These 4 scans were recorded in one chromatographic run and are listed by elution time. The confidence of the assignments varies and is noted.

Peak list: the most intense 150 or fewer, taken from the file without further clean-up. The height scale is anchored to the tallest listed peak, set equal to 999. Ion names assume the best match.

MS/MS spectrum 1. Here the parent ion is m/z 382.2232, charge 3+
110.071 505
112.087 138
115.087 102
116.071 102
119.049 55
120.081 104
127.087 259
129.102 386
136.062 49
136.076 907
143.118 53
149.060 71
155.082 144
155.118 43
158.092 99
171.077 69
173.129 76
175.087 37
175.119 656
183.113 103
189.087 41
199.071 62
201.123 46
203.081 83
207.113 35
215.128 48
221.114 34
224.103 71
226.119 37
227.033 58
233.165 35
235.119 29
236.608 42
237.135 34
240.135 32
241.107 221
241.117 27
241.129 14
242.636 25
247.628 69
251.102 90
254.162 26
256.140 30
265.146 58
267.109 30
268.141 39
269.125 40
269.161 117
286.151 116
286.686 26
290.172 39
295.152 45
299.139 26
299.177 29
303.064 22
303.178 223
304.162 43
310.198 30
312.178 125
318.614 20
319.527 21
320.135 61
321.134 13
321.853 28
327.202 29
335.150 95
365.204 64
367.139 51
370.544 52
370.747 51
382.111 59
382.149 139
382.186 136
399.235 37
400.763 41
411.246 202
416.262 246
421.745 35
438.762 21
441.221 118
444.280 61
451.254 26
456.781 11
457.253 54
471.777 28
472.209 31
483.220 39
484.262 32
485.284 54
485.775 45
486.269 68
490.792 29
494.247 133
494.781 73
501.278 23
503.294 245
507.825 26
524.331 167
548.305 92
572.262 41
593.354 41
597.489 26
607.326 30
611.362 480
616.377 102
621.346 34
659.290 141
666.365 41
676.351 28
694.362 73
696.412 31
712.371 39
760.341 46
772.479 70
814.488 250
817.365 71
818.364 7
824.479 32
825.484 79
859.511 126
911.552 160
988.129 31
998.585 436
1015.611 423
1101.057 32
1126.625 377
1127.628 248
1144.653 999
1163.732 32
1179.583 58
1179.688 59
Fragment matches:
175.119  y1 +R
303.178  y2 +Q
416.262  y3 +I
503.294  y4 +S
616.377  y5 +L
772.479  y6 +R
310.198  y7^3+ +R
1015.611  y8 +S
265.146  b4^2+
365.204  b6^2+ +LS
421.745  b7^2+ +I
485.775  b8^2+ +Q
158.092  y1-17
286.151  y2-17
399.235  y3-17
485.284  y4-18
486.269  y4-17
911.552  y7-17
998.585  y8-17
199.071  b2-18
256.140  b4-18^2+
712.371  b6-17
824.479  b7-18
189.087  a2
1144.653  precursor
112.087  Imm-R-17
Rank 1: ESRRLSIQR 90%
Modified residues: none; Mass error: +0.5 ppm; Intensity explained: 33%

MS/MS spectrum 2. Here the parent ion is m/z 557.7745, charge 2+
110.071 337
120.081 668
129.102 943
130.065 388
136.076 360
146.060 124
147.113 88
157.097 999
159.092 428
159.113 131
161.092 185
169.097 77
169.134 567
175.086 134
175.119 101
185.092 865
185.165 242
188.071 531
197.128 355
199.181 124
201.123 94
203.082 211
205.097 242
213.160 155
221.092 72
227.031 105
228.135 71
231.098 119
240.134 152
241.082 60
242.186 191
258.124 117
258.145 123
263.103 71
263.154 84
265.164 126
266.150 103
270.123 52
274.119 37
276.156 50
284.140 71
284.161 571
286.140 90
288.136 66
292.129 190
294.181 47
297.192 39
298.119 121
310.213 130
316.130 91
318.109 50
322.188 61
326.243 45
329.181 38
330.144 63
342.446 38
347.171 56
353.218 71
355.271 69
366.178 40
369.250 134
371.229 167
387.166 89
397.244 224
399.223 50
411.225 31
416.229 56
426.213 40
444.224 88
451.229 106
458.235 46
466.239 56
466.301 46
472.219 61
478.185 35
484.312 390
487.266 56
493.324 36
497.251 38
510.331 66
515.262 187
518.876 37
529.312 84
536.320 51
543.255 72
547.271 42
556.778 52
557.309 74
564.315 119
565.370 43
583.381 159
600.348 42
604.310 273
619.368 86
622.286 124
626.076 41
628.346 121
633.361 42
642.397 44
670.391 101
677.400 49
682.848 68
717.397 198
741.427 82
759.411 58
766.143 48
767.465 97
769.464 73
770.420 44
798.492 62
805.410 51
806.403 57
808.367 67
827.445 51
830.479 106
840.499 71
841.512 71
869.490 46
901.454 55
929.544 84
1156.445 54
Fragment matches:
205.097  y1 +W
292.129  y2 +S
258.145  b2 +KE
547.271  b5 +STT
274.119  y2-18
240.134  b2-18
805.410  b7-18
806.403  b7-17
136.076  Imm-Y
159.092  Imm-W
Rank 1: KESTTYISW 30%
Probable second peptide in the scan: SPVIIKEWAA/2 at m/z 557.32, with y2 161.092, b2 185.092, b3 284.161, y3 347.171, b4 397.244, b5 510.331, y5 604.310, y6 717.397, b7 767.465, y7 830.479, y8 929.544

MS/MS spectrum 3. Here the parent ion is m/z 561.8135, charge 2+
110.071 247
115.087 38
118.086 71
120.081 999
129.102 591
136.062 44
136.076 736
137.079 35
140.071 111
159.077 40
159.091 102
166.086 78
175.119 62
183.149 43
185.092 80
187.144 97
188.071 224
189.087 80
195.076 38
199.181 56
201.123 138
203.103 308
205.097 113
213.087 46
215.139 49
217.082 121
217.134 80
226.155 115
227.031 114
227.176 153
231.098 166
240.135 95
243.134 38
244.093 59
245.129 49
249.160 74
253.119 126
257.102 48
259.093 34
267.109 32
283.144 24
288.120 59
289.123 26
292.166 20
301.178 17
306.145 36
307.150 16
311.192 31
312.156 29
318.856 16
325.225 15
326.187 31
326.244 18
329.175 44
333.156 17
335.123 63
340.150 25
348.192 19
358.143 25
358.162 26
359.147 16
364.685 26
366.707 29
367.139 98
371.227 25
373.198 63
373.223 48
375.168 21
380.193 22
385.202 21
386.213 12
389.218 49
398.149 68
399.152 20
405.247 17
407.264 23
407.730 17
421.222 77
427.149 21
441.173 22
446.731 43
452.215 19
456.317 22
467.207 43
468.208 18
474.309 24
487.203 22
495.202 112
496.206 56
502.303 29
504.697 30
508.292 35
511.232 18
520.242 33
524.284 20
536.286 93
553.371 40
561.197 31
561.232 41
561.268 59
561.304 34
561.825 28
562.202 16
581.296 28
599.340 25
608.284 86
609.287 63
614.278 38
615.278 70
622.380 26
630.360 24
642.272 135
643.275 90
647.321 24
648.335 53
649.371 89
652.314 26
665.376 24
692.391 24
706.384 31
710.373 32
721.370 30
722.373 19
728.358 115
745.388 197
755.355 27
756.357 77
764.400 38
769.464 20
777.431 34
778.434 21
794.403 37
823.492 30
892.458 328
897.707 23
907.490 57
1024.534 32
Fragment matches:
118.086  y1 +V
245.129  b2 +FP
373.223  b3 +K
536.286  b4 +Y
649.371  b5 +I
777.431  b6 +Q
389.218  b6^2+
892.458  b7 +D
446.731  b7^2+
217.134  a2
508.292  a4
405.247  int KYI
502.303  int PKYI
520.242  int YIQD
630.360  int PKYIQ
745.388  int PKYIQD
120.081  Imm-F
136.076  Imm-Y
137.079  Imm-Y M+1
778.434  b6 M+1
Rank 1: FPKYIQDIV 85%
Modified residues: none; Mass error: +0.3 ppm; Intensity explained: 31%; Taxon: Homo sapiens

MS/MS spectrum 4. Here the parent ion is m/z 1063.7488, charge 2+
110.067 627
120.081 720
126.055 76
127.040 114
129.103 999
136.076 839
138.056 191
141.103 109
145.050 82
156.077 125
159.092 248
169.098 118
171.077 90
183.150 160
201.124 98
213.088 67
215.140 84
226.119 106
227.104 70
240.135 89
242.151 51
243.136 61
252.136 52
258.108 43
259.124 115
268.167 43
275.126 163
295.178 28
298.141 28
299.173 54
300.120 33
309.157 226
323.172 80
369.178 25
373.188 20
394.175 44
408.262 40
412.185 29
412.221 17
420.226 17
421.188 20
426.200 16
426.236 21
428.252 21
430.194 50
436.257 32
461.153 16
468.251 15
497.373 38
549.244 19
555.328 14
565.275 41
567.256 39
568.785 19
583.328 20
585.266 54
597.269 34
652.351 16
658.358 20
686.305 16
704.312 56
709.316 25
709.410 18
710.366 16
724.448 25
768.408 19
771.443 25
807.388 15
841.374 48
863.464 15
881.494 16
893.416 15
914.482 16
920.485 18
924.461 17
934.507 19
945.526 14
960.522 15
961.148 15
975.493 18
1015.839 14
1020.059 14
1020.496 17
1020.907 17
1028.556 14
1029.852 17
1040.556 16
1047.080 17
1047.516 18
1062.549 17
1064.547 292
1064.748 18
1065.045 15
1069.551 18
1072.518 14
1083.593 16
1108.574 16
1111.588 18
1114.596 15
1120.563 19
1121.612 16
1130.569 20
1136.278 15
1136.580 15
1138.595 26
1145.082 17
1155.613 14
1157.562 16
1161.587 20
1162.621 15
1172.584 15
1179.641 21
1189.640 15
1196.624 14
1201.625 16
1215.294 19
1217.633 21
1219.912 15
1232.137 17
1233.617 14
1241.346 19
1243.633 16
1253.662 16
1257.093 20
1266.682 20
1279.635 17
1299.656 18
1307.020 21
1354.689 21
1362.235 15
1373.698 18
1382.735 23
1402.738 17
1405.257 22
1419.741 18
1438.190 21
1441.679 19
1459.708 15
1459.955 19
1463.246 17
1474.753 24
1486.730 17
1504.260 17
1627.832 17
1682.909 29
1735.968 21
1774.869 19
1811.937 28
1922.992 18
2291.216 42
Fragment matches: none made
Rank 1: no confident match

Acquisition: Sample source (organism): Homo sapiens. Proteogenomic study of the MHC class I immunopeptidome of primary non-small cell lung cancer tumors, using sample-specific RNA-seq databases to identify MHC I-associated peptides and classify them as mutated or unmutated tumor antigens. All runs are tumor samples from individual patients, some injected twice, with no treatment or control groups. Conditions of this sample: material: lung tumor tissue; clinical group: non-small cell lung carcinoma; extract: MHC class I immunoprecipitation (W6/32), eluted peptides. Data were acquired on peptides that had not been treated with a protease. Instrument: orbitrap.